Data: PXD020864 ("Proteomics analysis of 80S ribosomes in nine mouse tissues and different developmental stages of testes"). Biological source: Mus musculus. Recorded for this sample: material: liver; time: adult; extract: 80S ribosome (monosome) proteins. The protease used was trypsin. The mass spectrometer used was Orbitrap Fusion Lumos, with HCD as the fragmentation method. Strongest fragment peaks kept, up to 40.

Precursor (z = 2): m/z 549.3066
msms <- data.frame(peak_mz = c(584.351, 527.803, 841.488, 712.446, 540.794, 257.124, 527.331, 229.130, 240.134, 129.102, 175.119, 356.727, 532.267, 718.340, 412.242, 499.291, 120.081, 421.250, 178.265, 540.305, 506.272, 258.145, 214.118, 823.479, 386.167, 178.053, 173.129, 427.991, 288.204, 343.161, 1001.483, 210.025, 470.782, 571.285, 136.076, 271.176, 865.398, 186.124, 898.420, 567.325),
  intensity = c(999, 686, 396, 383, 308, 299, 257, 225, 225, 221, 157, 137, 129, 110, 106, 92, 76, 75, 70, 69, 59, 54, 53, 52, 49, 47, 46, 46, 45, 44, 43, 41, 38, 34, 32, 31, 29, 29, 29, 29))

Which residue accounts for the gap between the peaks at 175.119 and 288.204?
The gap equals 113.085 and corresponds to leucine or isoleucine (L/I), which has a residue mass of 113.084.

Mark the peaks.
175.119: y1; 288.204: y2; 527.331: y5; 584.351: y6; 712.446: y7; 356.727: y7^2; 841.488: y8; 421.250: y8^2; 470.782: y9^2; 499.291: y10^2; 257.124: b3; 386.167: b4; 571.285: b6; 271.176: y2-17; 567.325: y6-17; 823.479: y8-18; 412.242: y8-18^2; 229.130: a3; 540.305: parent-18^2; 540.794: parent-17^2; 186.124: int KG; 240.134: int PAA; 258.145: int EK

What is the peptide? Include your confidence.
[+43.0058]-GGVEKGPAALR [85%]

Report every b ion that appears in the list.
b3, b4 and b6.